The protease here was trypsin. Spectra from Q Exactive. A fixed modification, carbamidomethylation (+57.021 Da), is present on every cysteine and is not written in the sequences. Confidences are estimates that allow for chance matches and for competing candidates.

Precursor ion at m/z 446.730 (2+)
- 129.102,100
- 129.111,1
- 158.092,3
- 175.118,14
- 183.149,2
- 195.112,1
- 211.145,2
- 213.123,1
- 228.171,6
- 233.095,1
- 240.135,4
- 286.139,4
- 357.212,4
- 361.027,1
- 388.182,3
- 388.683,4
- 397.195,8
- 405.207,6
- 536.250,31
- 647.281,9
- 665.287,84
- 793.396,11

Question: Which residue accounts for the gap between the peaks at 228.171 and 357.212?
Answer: Gap of 129.041 observed, consistent with residue mass 129.043 for glutamate (E).

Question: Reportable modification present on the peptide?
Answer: No modifications to list.

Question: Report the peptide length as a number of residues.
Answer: Length: 7 residues.

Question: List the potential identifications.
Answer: VKEMTER
P(correct): 0.99

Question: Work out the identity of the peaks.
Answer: 665.287 [y5], 536.250 [y4], 175.118 [y1], 793.396 [y6], 647.281 [y5-18], 397.195 [y6^2+], 228.171 [b2], 405.207 [y3], 388.683 [y6-17^2+], 357.212 [b3], 388.182 [y3-17], 158.092 [y1-17], 211.145 [b2-17], 233.095 [internal MT]